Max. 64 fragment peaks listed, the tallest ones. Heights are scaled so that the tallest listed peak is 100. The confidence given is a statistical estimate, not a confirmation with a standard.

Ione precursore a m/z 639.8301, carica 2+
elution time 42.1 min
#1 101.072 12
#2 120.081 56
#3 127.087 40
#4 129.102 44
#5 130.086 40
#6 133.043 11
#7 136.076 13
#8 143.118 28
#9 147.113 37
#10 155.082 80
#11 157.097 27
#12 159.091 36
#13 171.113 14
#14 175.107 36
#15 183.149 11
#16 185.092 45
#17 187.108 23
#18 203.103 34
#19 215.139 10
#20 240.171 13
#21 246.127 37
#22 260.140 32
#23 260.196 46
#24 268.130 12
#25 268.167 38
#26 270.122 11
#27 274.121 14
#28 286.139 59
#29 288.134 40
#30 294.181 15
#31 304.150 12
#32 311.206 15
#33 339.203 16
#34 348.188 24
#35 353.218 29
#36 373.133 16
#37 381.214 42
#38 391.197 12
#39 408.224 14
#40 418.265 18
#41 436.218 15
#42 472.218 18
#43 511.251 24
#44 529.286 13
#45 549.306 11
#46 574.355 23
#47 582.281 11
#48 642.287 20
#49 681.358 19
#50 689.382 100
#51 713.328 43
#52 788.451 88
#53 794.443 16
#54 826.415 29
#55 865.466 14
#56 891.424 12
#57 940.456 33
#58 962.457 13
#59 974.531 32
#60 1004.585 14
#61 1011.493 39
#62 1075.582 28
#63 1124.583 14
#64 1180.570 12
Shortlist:
1) GPLANLAMYGSGK	confident, 99%
Modified residues: none | Chemical formula: C56H91N15O17S | Calculated mass: 1277.6438 Da | Error: +1.4 ppm | Source protein: Sepiapterin reductase (PSYICH_LOCUS8808, A0A9P0D1P7) | Location: 164-176 | Organism: Psylliodes chrysocephalus
What each peak is:
b2	155.082
y1-H2O	129.102
y7	713.328
a2	127.087
y1-NH3	130.086
y10	1011.493
b3	268.167
y1	147.113
y9	940.456
y8	826.415
y4	348.188
y5	511.251
y2-NH3	187.108
y6	642.287
b4	339.203
b5-NH3	436.218
a4	311.206
y11	1124.583
immonium Y	136.076
a3	240.171
b6-NH3	549.306

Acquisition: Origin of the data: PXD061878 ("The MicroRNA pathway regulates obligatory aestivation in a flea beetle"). The sample was taken from Psylliodes chrysocephalus. Conditions of this sample: material: whole body, adult females (pool of 4). Proteolysis: trypsin. Instrument: Q Exactive (fragmentation by HCD).